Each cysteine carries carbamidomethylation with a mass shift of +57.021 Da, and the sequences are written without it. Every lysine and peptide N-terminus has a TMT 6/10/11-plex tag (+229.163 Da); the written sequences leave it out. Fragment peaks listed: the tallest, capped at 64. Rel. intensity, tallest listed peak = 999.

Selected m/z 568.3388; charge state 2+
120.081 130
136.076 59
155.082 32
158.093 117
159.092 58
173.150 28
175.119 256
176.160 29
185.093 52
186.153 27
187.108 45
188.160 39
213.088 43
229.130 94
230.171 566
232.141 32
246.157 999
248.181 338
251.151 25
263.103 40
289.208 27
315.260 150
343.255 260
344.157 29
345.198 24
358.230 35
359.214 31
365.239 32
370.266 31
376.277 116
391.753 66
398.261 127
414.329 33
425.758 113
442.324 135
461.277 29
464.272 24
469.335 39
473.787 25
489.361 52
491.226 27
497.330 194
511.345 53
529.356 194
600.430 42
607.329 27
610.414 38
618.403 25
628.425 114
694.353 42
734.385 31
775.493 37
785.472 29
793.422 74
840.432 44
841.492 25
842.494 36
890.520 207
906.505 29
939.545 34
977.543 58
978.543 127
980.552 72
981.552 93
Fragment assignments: y1 (175.119); y2 (246.157); y6 (694.353); y7 (793.422); b1 (343.255); b2 (442.324); b3 (529.356); b4 (628.425); b5 (775.493); b6 (890.520); y1-NH3 (158.093); y2-NH3 (229.130); y3-NH3 (344.157); y4-NH3 (491.226); b3-H2O (511.345); b4-H2O (610.414); a1 (315.260); a2 (414.329); a4 (600.430); internal-VS (187.108); internal-FD (263.103); immonium F (120.081); whole tag (230.171)
Assignment: LVSVFDAR [99%]
Calculated monoisotopic mass: 1134.6600 Da; Explained intensity: 61%; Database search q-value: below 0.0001; Order not fixed by the main ion series: none

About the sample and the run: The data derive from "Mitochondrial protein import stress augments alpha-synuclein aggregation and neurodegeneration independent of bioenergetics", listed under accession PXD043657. The sample under study is from Mus musculus. Conditions of this sample: material: spinal cord, Triton X-100 insoluble fraction; extract: 0.5% Triton X-100 insoluble fraction. Protease for the digest: trypsin. These spectra were measured on Orbitrap Fusion Lumos.